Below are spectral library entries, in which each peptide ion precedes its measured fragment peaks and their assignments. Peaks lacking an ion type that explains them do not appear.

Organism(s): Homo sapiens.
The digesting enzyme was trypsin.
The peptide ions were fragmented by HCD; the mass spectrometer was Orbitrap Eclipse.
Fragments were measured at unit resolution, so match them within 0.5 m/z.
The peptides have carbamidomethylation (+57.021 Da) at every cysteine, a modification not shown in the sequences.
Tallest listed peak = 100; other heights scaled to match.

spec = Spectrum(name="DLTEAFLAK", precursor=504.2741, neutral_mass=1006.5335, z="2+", ms2=[
    (86.04, 39, "imm L/I"),
    (120.11, 54, "imm F"),
    (129.13, 30, "y1-H2O"),
    (147.15, 47, "y1"),
    (200.14, 11, "y2-H2O"),
    (201.13, 100, "a2"),
    (218.18, 48, "y2"),
    (229.08, 20, "b2"),
    (330.09, 19, "b3"),
    (331.18, 27, "y3"),
    (478.28, 44, "y4"),
    (502.25, 17, "a5"),
    (530.24, 70, "b5"),
    (531.23, 20, "b5 iso1"),
    (659.29, 26, "b6-H2O"),
    (660.30, 11, "b6-H2O iso1"),
    (677.45, 18, "b6"),
    (678.49, 26, "y6"),
    (679.43, 7, "y6 iso1"),
    (779.43, 21, "y7"),
    (780.35, 10, "y7 iso1")
])
Est. probability: 98%

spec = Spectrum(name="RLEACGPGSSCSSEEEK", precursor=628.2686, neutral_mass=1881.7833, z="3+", ms2=[
    (258.22, 24, "y2-H2O"),
    (270.17, 16, "b2"),
    (392.69, 19, "b7^2"),
    (470.24, 26, "b4"),
    (598.72, 35, "y11^2"),
    (621.36, 14, "y5"),
    (687.31, 100, "b6"),
    (688.40, 38, "b6 iso1"),
    (708.22, 28, "y6"),
    (709.30, 15, "y6 iso1"),
    (841.51, 51, "b8"),
    (842.38, 21, "b8 iso1"),
    (868.37, 33, "y7"),
    (928.38, 15, "b9"),
    (955.50, 38, "y8"),
    (1042.60, 32, "y9"),
    (1099.43, 33, "y10")
])
Est. probability: 99%

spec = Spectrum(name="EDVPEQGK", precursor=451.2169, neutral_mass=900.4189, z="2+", ms2=[
    (129.15, 48, "y1-H2O"),
    (147.10, 50, "y1"),
    (186.22, 10, "y2-H2O"),
    (204.08, 13, "y2"),
    (217.08, 10, "a2"),
    (227.06, 26, "b2-H2O"),
    (245.05, 37, "b2"),
    (279.76, 45, "y5^2"),
    (332.22, 18, "y3"),
    (461.16, 15, "y4"),
    (558.30, 100, "y5"),
    (559.33, 28, "y5 iso1"),
    (657.40, 13, "y6"),
    (755.34, 9, "b7")
])
Est. probability: 99%